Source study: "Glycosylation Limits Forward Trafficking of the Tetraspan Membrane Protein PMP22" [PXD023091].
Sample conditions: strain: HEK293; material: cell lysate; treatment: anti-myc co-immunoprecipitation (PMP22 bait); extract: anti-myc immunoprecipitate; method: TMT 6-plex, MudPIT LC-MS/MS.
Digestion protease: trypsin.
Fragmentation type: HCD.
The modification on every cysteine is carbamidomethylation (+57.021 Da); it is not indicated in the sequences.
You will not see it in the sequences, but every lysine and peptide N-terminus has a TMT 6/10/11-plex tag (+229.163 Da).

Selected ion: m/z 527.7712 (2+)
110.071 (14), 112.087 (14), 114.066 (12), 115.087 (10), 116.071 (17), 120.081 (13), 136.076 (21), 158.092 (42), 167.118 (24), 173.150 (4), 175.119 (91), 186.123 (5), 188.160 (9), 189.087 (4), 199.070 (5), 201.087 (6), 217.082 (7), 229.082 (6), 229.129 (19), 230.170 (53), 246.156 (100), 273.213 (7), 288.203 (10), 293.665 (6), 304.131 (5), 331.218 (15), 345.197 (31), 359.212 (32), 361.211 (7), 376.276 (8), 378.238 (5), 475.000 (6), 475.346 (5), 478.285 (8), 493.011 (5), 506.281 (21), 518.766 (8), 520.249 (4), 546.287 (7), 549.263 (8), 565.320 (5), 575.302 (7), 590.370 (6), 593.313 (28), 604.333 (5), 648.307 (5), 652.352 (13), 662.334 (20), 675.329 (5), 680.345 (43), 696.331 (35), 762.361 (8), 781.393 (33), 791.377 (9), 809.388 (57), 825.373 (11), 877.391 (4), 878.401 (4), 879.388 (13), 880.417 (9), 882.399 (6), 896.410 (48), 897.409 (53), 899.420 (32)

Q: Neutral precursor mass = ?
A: 1053.528 Da, which is the difference m/z − 1.00728 multiplied by 2.

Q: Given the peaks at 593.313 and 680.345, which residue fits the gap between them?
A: Measured gap 87.032 versus residue mass 87.032: a match to serine (S).

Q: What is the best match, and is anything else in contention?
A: EFSSEAR
Certainty: 0.99
Runners-up: none

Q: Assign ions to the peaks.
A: 112.087 = immonium R-NH3, 120.081 = immonium F, 158.092 = y1-NH3, 175.119 = y1, 189.087 = int SE-CO, 199.070 = int SE-H2O, 201.087 = int EA, 217.082 = int SE, 229.129 = y2-NH3, 230.170 = tag ion, 246.156 = y2, 331.218 = a1, 359.212 = b1, 478.285 = a2, 506.281 = b2, 518.766 = prec-H2O²⁺, 549.263 = y5, 565.320 = a3, 575.302 = b3-H2O, 593.313 = b3, 652.352 = a4, 662.334 = b4-H2O, 680.345 = b4, 696.331 = y6, 781.393 = a5, 791.377 = b5-H2O, 809.388 = b5, 880.417 = b6

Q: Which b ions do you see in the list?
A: b1, b2, b3, b4, b5 and b6.

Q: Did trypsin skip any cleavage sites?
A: It has none.

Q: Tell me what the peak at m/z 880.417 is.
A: The ion at m/z 880.417 is b6, corresponding to the first 6 residues (EFSSEA), charge 1+.